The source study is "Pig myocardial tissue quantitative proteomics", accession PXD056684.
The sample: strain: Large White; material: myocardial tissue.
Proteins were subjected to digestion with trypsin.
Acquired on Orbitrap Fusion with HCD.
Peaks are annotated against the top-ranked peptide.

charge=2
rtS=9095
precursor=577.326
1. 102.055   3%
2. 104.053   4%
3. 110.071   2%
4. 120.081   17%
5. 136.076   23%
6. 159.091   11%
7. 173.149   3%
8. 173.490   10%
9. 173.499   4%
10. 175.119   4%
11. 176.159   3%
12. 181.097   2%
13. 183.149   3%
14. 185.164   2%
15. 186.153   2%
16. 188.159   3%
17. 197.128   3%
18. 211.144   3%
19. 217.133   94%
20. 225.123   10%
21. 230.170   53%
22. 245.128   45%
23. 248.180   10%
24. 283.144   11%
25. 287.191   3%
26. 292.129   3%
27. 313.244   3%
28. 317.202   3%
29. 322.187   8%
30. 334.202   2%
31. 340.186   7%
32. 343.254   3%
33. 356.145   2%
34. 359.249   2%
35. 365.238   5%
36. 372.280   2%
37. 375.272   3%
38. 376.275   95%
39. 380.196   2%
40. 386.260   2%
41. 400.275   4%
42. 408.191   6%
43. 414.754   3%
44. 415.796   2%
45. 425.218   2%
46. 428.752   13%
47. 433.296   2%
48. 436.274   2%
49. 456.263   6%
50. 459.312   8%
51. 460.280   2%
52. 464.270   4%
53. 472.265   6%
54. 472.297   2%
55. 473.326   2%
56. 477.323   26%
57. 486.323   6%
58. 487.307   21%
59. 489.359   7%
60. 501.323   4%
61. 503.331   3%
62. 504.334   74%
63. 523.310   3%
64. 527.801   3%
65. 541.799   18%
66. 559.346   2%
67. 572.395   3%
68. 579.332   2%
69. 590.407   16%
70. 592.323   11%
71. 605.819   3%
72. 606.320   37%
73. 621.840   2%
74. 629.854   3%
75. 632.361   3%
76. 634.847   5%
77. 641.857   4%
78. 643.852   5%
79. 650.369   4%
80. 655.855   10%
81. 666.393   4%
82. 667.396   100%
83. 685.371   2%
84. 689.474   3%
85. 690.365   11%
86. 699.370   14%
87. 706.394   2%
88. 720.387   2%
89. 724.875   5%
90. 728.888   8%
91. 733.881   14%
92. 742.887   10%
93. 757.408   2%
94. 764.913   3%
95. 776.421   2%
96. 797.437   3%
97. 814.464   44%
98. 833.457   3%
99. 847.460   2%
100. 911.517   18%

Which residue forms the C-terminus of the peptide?
Residue: lysine (K).

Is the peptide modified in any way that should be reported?
Yes, acetylation on the N-terminus and a TMT 6/10/11-plex tag on K7.

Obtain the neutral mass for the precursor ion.
The expression (m/z − 1.00728) × 2 evaluates to 1152.637 Da.

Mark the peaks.
376.28	y1
504.33	y2
667.40	y3
814.46	y4
911.52	y5
456.26	y5(2+)
340.19	b3
359.25	y1-NH3
486.32	y2-H2O
487.31	y2-NH3
650.37	y3-NH3
797.44	y4-NH3
225.12	b2-H2O
102.06	a1
183.15	int LP-CO
211.14	int LP
217.13	int PF-CO
245.13	int PF
292.13	int YQ
408.19	int PFY
120.08	Imm-F
136.08	Imm-Y
230.17	tag ion

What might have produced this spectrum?
#1 [+42.0106]-SLPFYQK[+229.1629]: confident

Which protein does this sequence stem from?
Myomesin-1 (MYOM1, A0A480KXA1), residues 3 to 9 (other genes whose proteins hold it: 2).